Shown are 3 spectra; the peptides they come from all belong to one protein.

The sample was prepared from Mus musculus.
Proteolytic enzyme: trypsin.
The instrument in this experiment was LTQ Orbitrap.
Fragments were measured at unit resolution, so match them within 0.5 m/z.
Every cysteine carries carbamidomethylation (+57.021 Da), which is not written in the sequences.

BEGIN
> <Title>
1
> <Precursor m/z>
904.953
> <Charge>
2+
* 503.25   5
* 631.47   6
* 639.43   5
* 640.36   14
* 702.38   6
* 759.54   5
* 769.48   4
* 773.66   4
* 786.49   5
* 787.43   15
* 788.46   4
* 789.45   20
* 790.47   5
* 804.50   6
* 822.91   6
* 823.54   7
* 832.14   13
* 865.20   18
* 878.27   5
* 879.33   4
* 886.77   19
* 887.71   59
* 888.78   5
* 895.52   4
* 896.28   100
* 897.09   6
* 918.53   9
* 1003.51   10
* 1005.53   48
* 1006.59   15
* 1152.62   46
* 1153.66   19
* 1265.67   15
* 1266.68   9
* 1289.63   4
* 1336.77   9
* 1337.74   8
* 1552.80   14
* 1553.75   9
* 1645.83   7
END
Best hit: QKSEALFSESAQEQVK (high, 99%)
Peak labels:
631.47 y(5)+
639.43 b(6)-H2O+
640.36 b(6)-NH3+
702.38 y(6)+
786.49 b(7)-H2O+
787.43 b(7)-NH3+
788.46 b(7)-NH3+ 13C
789.45 y(7)+
790.47 y(7)+ 13C
804.50 b(7)+
832.14 b(15)++ or y(15)-H2O++
896.28 p-H2O++
918.53 y(8)+
1003.51 b(9)-NH3+
1005.53 y(9)+
1006.59 y(9)+ 13C
1152.62 y(10)+
1153.66 y(10)+ 13C
1265.67 y(11)+
1266.68 y(11)+ 13C
1289.63 b(12)-NH3+
1336.77 y(12)+
1337.74 y(12)+ 13C
1552.80 y(14)+
1553.75 y(14)+ 13C
1645.83 b(15)-NH3+

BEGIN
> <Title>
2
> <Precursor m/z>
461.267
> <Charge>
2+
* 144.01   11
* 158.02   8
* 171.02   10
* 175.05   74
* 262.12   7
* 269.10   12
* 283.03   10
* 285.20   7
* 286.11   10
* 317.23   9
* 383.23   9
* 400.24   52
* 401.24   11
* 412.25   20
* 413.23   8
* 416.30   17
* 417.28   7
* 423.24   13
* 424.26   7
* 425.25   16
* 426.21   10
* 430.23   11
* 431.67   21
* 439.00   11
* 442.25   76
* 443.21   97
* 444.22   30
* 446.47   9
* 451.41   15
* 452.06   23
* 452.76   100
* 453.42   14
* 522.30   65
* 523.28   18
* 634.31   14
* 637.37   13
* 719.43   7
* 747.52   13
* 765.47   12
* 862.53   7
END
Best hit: RKDISFR (fairly high, 90%)
Peak labels:
158.02 y(1)-NH3+
175.05 y(1)+
262.12 y(4)++
285.20 b(2)+
383.23 b(3)-NH3+
400.24 b(3)+
401.24 b(3)+ 13C
452.76 p-H2O++
522.30 y(4)+
523.28 y(4)+ 13C
637.37 y(5)+
719.43 a(6)+
747.52 b(6)+
765.47 y(6)+

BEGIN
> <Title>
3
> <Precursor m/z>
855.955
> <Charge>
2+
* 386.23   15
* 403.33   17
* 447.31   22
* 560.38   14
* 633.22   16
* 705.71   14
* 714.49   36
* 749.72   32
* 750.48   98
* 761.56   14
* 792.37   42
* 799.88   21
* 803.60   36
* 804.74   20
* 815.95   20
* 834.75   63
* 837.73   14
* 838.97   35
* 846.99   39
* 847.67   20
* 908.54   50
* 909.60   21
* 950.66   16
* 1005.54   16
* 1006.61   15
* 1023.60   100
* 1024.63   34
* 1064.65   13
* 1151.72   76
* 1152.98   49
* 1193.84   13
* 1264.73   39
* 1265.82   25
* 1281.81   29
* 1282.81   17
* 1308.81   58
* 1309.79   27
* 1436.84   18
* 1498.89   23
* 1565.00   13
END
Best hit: IVAYLKDFNEDQKK (high, 99%)
Peak labels:
403.33 y(3)+
447.31 b(4)+
560.38 b(5)+
633.22 y(10)++
705.71 y(11)-H2O++
714.49 y(11)++
761.56 y(6)+
803.60 b(7)+
804.74 b(7)+ 13C
846.99 p-H2O++
908.54 y(7)+
909.60 y(7)+ 13C
950.66 b(8)+
1005.54 y(8)-H2O+
1023.60 y(8)+
1024.63 y(8)+ 13C
1064.65 b(9)+
1151.72 y(9)+
1193.84 b(10)+
1264.73 y(10)+
1265.82 y(10)+ 13C
1308.81 b(11)+
1309.79 b(11)+ 13C
1436.84 b(12)+
1498.89 y(12)+
1565.00 b(13)+

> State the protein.
Probable helicase senataxin (Setx, A2AKX3).